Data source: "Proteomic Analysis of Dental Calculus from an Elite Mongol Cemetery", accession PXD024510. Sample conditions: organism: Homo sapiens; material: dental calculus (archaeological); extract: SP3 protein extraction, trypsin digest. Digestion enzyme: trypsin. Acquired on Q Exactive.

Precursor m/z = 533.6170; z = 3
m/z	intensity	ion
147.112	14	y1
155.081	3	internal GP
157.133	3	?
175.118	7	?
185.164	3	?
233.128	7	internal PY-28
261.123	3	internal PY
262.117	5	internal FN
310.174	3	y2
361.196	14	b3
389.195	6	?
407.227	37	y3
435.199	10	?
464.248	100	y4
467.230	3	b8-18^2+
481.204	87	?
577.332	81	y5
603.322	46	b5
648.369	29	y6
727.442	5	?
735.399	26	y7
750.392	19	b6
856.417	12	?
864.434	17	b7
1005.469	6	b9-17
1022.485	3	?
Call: GFRIEFNSALGPYK (very high)
PTMs: none
Share of listed intensity explained: 75%
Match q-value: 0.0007